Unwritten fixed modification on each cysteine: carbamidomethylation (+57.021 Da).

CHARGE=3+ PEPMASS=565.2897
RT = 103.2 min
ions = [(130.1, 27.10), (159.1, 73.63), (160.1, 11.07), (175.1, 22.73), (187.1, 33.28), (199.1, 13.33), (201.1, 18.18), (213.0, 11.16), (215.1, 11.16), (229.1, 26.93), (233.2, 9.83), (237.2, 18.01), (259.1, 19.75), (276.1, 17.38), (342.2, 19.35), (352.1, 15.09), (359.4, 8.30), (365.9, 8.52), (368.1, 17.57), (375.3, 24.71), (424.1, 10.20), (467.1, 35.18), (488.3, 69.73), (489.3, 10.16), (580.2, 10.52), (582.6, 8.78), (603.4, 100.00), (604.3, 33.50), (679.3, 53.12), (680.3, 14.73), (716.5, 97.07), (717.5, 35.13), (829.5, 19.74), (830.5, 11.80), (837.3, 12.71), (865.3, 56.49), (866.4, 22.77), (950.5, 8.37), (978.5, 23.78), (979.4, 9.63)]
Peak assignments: y5 at 603.4; y6 at 716.5; immonium W at 159.1; y4 at 488.3; b7 at 865.3; b6 at 679.3; b4 at 467.1; y6+i at 717.5; y5+i at 604.3; y3 at 375.3; b8 at 978.5; b7+i at 866.4; y1 at 175.1; y2-17 at 259.1; y7 at 829.5; b2 at 237.2; y2 at 276.1; b3 at 352.1; b6+i at 680.3; y7+i at 830.5; y4+i at 489.3; b8+i at 979.4
Plausible peptides:
1. VHDDPDWLLDLVTR - 0.99
Elemental formula: C76H116N20O24; Mass error: +0.1 ppm; Bonds covered: 11 of 13; Taxon: Mycolicibacterium smegmatis; Neutral mass: 1692.847 Da; Residues whose order the peaks leave open: V1-H2, P5-D6

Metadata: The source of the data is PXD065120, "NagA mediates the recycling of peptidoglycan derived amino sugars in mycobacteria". The sample is from Mycolicibacterium smegmatis. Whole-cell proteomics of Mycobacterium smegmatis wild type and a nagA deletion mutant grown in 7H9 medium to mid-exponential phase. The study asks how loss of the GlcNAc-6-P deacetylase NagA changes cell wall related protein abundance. Proteolysis: trypsin. Acquisition was done on Orbitrap Fusion. Low-resolution MS/MS; allow 0.5 m/z on fragment masses.